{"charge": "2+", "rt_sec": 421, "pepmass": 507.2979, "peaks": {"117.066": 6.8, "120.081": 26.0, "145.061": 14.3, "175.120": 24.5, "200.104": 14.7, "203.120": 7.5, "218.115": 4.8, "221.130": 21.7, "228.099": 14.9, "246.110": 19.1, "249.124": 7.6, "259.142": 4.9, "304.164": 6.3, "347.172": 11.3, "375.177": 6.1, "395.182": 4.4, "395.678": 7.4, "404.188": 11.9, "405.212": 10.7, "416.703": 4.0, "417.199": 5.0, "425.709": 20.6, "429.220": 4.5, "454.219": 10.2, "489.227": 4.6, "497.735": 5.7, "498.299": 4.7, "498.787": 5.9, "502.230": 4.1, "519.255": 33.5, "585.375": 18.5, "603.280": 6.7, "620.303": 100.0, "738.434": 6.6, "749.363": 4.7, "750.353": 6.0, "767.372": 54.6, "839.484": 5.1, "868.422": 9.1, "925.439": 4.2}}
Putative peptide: SGQRPIVTR (prob. 0.98)
Modifications: none | Calculated monoisotopic mass: 1012.5778 Da | Mass error: +3.4 ppm | Matched intensity: 18% | Bond coverage: 4 of 8 | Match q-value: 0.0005 | Protein's organism: Acididesulfobacillus acetoxydans | Precursor neutral mass: 1012.581 Da | Residues the ladder does not order: S1-G2, Q3-R4, P5-V7
Interpreted peaks: y1 (175.120), y5 (585.375), b2 (145.061), b4 (429.220), b7 (738.434), b8 (839.484), y2-NH3 (259.142), a2 (117.066), prec-H2O²⁺ (498.299), prec-NH3²⁺ (498.787)

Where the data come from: Sample organism: Acididesulfobacillus acetoxydans. Recorded for this sample: strain: DSM 29876; material: cells; medium: anoxic basal medium with glycerol and yeast extract; time: mid-exponential phase; treatment: nitrate as electron acceptor (20 mM nitrate). The protein sample was treated with trypsin for digestion. Tandem mass spectra were obtained on Orbitrap Exploris 480 by means of HCD fragmentation.